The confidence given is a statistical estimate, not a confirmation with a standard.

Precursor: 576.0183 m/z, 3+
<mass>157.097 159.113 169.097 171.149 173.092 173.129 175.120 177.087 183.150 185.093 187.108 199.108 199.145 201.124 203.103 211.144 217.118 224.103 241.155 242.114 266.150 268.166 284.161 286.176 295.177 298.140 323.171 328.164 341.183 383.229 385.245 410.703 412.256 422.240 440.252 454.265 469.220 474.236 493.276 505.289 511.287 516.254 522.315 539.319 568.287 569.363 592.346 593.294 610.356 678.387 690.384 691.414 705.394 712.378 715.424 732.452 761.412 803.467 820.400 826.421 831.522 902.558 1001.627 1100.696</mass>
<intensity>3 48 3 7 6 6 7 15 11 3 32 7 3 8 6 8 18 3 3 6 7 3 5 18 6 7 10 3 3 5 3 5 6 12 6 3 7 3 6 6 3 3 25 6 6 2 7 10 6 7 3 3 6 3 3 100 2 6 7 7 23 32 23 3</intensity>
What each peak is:
157.097  int(VG)
159.113  a2
169.097  b2-H2O
171.149  int(VV-CO)
175.120  y1
183.150  int(PL-CO)
185.093  int(PS)
187.108  b2
199.145  int(VV)
211.144  int(PL)
224.103  int(GPS-H2O)
242.114  int(GPS)
266.150  int(PSV-H2O)
268.166  b3-H2O
284.161  int(PSV)
286.176  b3
341.183  int(VGPS)
383.229  int(PSVV)
385.245  b4
454.265  int(PSVVA)
505.289  y4-NH3
522.315  y4
539.319  b6
715.424  y6-NH3
732.452  y6
831.522  y7
902.558  y8
1001.627  y9
1100.696  y10
Likeliest peptide: SVVVGPSVVAVPLPLHR, confident, 99%
Modifications: none | Elemental formula: C80H136N22O20 | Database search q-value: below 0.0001 | Protein: Alpha-2-HS-glycoprotein (AHSG, P12763) | Protein's organism: Bos taurus | Precursor neutral mass: 1725.033 Da | Stretches of unproven order: S1-V2, G5-P6, P12-L13, P14-H16

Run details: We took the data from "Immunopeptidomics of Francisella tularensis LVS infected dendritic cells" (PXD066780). No enzymatic digestion preceded the measurement of these peptides. These spectra were measured on Q Exactive.